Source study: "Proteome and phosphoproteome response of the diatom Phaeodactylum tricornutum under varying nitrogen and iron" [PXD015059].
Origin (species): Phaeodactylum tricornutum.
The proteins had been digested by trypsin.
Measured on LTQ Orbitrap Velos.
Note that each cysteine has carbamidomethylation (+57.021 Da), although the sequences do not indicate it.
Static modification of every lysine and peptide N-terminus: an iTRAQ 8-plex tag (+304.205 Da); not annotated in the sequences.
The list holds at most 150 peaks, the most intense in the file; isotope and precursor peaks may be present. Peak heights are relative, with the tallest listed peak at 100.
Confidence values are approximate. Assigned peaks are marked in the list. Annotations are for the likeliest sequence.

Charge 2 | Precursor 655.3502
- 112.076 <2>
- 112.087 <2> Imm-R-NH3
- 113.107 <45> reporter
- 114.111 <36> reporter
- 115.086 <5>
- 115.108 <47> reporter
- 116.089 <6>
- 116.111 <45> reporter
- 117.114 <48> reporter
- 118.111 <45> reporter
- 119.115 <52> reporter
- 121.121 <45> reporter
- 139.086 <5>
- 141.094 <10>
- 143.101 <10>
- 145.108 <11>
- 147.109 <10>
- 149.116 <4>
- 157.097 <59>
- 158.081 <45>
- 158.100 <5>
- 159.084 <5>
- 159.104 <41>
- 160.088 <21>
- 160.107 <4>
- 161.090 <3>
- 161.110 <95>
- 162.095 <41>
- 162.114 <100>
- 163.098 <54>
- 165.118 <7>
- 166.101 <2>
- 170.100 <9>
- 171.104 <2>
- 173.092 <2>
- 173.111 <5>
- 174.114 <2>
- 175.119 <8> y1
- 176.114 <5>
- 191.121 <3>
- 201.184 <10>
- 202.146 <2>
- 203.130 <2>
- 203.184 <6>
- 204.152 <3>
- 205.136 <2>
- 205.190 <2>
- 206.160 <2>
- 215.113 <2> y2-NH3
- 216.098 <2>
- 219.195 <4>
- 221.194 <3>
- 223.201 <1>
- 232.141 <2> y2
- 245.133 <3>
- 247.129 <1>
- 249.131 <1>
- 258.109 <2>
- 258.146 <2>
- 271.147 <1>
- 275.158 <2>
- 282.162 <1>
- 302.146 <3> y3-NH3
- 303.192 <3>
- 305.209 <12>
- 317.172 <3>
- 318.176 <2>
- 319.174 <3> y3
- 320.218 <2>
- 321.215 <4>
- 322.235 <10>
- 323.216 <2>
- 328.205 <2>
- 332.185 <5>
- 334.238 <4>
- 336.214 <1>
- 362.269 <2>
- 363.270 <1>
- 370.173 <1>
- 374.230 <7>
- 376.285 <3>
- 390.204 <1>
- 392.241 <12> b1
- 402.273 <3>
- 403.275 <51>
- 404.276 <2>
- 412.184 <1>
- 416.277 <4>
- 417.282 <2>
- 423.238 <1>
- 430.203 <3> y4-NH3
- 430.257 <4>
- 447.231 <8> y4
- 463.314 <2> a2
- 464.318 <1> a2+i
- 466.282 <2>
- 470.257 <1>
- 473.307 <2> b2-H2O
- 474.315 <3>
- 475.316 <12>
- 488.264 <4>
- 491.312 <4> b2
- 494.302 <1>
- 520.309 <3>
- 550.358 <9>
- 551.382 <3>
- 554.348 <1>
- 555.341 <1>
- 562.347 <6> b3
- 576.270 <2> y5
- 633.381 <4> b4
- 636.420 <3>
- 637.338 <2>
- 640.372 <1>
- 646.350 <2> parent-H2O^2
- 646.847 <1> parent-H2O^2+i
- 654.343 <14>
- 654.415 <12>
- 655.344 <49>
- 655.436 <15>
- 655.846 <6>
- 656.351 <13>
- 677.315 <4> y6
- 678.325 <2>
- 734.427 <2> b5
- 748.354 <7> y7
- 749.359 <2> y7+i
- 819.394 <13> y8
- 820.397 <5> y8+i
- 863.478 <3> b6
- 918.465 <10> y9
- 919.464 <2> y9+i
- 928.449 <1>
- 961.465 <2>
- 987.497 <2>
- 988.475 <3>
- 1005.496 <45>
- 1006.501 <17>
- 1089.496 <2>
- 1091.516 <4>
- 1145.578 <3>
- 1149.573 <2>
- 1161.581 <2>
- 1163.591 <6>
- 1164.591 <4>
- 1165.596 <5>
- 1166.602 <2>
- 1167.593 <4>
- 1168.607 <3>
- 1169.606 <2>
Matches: {"SVAATEQSGR": "fairly confident, 90%"}
Mods: only the fixed ones; Chemical formula: C46[13C]7H92N17[15N]O20; Monoisotopic mass: 1308.6940 Da; Matched intensity: 32%; Cleavages seen: 9 of 9; Source protein: Phosphoglycerate kinase (PGK1, Q9M7P7); Residues whose order the peaks leave open: none